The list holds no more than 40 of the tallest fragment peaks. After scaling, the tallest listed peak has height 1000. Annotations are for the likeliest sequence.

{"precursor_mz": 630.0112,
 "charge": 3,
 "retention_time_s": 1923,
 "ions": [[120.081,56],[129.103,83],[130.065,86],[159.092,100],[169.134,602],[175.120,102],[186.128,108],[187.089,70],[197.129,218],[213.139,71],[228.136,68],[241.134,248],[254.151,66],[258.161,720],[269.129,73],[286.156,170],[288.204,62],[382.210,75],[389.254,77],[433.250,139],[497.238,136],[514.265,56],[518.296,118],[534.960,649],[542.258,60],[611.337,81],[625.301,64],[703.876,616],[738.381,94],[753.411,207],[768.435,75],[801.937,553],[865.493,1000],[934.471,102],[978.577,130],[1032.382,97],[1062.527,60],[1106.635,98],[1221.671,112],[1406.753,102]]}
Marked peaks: 159.092 Imm-W | 169.134 internal-VP-CO | 175.120 y1+ | 197.129 internal-VP | 254.151 internal-PVG | 258.161 a2+ | 286.156 b2+ | 382.210 internal-PVGQ | 389.254 y3+ | 433.250 y7++ | 497.238 internal-PVGQD | 518.296 y4+ | 534.960 y14+++ | 611.337 y10++ | 625.301 internal-PVGQDQ | 703.876 y12++ | 753.411 y13++ | 768.435 y6+ | 801.937 y14++ | 865.493 y7+ | 978.577 y8+ | 1106.635 y9+ | 1221.671 y10+ | 1406.753 y12+
Call: WVPVGQDQLPHLELTR
Match confidence: firm, 99%
Calculated mass: 1887.0003 Da | Explained intensity: 82% | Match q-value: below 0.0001 | Protein: Tryptophan--tRNA ligase (trpS, Q72FS1) | Protein positions: 148-163 | Protein's organism: Nitratidesulfovibrio vulgaris | Observed mass: 1887.012 Da | Order taken from the database: W1-V2, G5-Q6, H11-L12, L14-T15

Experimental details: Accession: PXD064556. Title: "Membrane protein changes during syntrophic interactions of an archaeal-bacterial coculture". The study's record names Nitratidesulfovibrio vulgaris str. Hildenborough and Methanococcus maripaludis S2. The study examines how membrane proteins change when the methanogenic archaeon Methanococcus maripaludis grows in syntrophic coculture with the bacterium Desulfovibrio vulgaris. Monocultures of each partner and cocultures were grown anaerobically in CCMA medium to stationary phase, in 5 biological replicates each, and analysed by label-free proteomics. Recorded for this sample: material: whole cells; medium: CCMA medium, anaerobic, 37 °C; time: stationary phase. Enzyme used for proteolysis: trypsin. Spectra from Orbitrap Exploris 480, fragmentation method HCD.